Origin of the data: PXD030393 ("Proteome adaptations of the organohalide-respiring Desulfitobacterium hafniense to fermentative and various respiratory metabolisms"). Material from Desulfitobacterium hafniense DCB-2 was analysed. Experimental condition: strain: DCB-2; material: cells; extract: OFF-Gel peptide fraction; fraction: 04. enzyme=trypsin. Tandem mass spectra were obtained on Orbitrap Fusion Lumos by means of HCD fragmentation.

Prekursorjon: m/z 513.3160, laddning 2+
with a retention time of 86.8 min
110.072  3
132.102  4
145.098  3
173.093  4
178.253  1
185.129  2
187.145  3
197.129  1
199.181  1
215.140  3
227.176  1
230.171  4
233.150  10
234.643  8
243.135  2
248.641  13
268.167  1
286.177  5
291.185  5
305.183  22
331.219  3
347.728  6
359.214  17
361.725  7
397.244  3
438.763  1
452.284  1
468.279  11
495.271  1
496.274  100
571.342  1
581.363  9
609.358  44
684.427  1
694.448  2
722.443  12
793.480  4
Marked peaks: H immonium at 110.072, y1 at 132.102, internal AT-CO at 145.098, internal AT at 173.093, internal LA at 185.129, internal LL-CO at 199.181, y2-H2O at 215.140, internal LL at 227.176, whole tag at 230.171, y2 at 233.150, y3-H2O at 286.177, a1 at 331.219, b1 at 359.214, b4²⁺ at 361.725, b5²⁺ at 397.244, b6-H2O²⁺ at 438.763, a2 at 468.279, b2 at 496.274, a3 at 581.363, b3 at 609.358, a4 at 694.448, b4 at 722.443, b5 at 793.480
Assignment: (+229.16)-EHLLATL
Confidence: 0.99
Mods: a TMT 6/10/11-plex tag on the N-terminus; Calculated monoisotopic mass: 1024.6120 Da; Matched intensity: 79%; Protein: 4-hydroxy-3-methylbut-2-enyl diphosphate reductase (ispH, B8G2Q3); Protein's organism: Desulfitobacterium hafniense; Specificity: one end was not made by the enzyme; Stretches of unproven order: none